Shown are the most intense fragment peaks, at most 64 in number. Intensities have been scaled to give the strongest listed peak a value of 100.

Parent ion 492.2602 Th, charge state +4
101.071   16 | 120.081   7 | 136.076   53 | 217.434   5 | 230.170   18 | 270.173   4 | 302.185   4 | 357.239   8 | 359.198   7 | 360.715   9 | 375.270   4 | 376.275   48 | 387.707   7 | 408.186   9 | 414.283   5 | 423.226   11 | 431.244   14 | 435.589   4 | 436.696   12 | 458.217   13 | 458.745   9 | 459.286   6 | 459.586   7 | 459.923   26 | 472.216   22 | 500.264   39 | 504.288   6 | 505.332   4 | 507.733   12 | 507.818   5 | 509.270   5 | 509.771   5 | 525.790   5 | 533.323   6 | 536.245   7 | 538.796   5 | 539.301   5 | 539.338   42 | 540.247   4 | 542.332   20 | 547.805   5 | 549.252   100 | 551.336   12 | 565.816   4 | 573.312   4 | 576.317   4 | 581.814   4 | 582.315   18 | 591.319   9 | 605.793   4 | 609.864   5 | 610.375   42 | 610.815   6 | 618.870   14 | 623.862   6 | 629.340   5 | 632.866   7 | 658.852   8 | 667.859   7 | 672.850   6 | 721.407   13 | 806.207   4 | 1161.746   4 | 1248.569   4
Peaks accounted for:
ion	m/z
y1+ +K[+229.1629]	376.28
y2+ +Y	539.34
y2++	270.17
y3+ +A	610.38
b4++	408.19
b5++ +G	436.70
b6++ +A	472.22
b7++ +A	507.73
y4-NH3+	721.41
b4-H3PO4++	359.20
b5-H3PO4++	387.71
b6-H3PO4++	423.23
b7-H3PO4++	458.75
b8-H3PO4++	509.27
b8-H2O++	549.25
b9-H3PO4++	565.82
b9-H2O++	605.79
imm. Q	101.07
imm. F	120.08
imm. Y	136.08
whole tag	230.17
b8-H3PO4++ isotope	509.77
First choice: [+229.1629]-RFS[+79.9663]DGAATIQAYK[+229.1629] (99%)
Calculated monoisotopic mass: 1965.0127 Da | Intensity explained: 57% | Precursor neutral mass: 1965.012 Da

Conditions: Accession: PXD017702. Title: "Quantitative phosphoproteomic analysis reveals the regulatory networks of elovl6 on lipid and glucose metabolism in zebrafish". The sample comes from Danio rerio. Cleavage enzyme: trypsin. Instrument: Q Exactive Plus; fragmentation: HCD.